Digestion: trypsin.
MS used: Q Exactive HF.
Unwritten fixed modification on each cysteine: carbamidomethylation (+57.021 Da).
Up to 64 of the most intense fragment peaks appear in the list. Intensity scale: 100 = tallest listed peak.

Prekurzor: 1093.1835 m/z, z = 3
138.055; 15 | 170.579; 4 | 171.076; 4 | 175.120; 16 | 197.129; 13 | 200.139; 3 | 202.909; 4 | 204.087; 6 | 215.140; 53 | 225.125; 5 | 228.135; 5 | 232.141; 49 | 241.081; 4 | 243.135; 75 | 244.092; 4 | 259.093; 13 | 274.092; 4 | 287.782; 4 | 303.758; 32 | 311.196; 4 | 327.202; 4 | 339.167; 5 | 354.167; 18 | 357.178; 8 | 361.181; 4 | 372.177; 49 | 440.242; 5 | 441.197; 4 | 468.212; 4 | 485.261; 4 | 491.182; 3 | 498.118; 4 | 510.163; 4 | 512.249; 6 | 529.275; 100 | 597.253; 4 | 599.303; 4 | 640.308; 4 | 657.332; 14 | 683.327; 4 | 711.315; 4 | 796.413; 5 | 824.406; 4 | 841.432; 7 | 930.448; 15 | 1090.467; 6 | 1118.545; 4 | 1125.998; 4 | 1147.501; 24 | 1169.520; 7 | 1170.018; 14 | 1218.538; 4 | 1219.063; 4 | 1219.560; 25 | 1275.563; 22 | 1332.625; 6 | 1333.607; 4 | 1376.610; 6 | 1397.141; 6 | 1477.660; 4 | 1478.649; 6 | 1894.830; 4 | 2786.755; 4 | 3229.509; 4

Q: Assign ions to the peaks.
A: y_1 at 175.12 | y_2 at 232.14 | y_3 at 361.18 | y_5 at 529.28 | y_6 at 657.33 | y_8 at 930.45 | y_10 at 1147.50 | y_11 at 1218.54 | y_12 at 1275.56 | y_13 at 1376.61 | y_14 at 1477.66 | y_20 2+ at 1126.00 | y_21 2+ at 1169.52 | y_22 2+ at 1219.06 | y_24 2+ at 1332.63 | y_25 2+ at 1397.14 | b_2 at 243.14 | b_3 at 372.18 | b_4 at 485.26 | b_7 at 841.43 | y_5-NH3 at 512.25 | y_6-NH3 at 640.31 | b_2-H2O at 225.13 | b_3-H2O at 354.17 | b_6-NH3 at 711.32 | b_7-NH3 at 824.41 | a_2 at 215.14 | int NL-CO at 200.14 | int NL at 228.14 | int EE-H2O at 241.08 | int EN at 244.09 | int EE at 259.09 | int NLV at 327.20 | int LEN-H2O at 339.17 | int LEN at 357.18 | y_21 2+ isotope at 1170.02

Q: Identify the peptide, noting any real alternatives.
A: LEELENLVSSLREQCTTGAGCCLQPAEGR - 99%